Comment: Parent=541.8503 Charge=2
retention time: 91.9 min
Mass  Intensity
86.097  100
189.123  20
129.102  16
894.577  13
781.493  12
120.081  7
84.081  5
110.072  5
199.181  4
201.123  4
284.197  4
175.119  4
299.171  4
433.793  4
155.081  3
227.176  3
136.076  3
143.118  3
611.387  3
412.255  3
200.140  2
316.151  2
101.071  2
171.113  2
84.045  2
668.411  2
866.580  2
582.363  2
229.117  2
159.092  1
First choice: AKLGQILGLLG (highly likely, 90%)
Modified residues: none | Monoisotopic mass: 1081.6859 Da | Matched intensity: 76% | Backbone bonds with an ion: 4 of 10 | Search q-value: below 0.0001 | Source protein: Acetyl-coenzyme A carboxylase carboxyl transferase subunit beta (accD, Q1D8V2) | Taxon: Myxococcus xanthus | Measured neutral mass: 1081.686 Da | Stretches of unproven order: A1-K2, L3-I6, L7-G8, L10-G11
Peak assignments:
- immonium Q-NH3, 84.045
- immonium K-NH3, 84.081
- immonium L/I, 86.097
- immonium Q, 101.071
- y2-H2O, 171.113
- y2, 189.123
- int(IL-CO), 199.181
- b2, 200.140
- int(IL), 227.176
- y3-H2O, 284.197
- int(LGQ), 299.171
- int(LGQI), 412.255
- b6, 611.387
- b8, 781.493
- a9, 866.580
- b9, 894.577

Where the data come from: Derived from Myxococcus xanthus DK 1622. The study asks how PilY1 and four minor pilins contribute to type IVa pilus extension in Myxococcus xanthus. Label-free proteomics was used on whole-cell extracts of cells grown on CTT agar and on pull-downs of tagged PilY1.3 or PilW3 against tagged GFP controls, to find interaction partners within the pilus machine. Conditions of this sample: strain: DK1622 derivative. Protease used: trypsin. Instrument of acquisition: Q Exactive.